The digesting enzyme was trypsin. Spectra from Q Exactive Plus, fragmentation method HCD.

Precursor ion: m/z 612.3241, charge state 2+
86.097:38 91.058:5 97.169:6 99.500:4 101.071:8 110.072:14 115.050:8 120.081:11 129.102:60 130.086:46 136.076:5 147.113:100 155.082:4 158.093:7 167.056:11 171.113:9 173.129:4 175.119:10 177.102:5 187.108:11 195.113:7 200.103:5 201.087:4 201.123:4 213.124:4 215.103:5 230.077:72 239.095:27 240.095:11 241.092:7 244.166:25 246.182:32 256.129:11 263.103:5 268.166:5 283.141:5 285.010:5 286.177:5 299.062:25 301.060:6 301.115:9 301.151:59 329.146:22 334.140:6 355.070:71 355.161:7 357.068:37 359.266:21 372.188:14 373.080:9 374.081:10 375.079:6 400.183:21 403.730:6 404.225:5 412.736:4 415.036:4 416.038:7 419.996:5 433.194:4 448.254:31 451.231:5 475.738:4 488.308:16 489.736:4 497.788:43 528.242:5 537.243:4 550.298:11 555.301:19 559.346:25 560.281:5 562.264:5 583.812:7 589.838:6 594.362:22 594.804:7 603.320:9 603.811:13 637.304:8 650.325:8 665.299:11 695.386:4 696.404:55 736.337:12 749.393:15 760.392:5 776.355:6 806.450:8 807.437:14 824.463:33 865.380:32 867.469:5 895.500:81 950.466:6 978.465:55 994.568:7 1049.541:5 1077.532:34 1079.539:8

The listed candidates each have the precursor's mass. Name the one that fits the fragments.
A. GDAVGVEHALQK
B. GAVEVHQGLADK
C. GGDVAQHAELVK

C fits best.

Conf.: confident
Fragment assignments: 147.113 is y1 +K, 246.182 is y2 +V, 359.266 is y3 +L, 488.308 is y4 +E, 559.346 is y5 +A, 696.404 is y6 +H, 824.463 is y7 +Q, 412.736 is y7²⁺, 895.500 is y8 +A, 448.254 is y8²⁺, 994.568 is y9 +V, 497.788 is y9²⁺, 555.301 is y10²⁺ +D, 583.812 is y11²⁺ +G, 115.050 is b2 +GG, 230.077 is b3 +D, 329.146 is b4 +V, 400.183 is b5 +A, 528.242 is b6 +Q, 665.299 is b7 +H, 736.337 is b8 +A, 865.380 is b9 +E, 433.194 is b9²⁺, 978.465 is b10 +L, 489.736 is b10²⁺, 1077.532 is b11 +V, 129.102 is y1-H2O, 130.086 is y1-NH3, 806.450 is y7-H2O, 807.437 is y7-NH3, 403.730 is y7-H2O²⁺, 404.225 is y7-NH3²⁺, 301.151 is a4, 372.188 is a5, 637.304 is a7, 950.466 is a10, 1049.541 is a11, 603.320 is parent-H2O²⁺, 603.811 is parent-NH3²⁺, 171.113 is int. VA, 187.108 is int. DV-CO, 200.103 is int. AQ, 201.087 is int. AE, 215.103 is int. DV, 451.231 is int. HAEL, 86.097 is imm. L/I, 101.071 is imm. Q, 110.072 is imm. H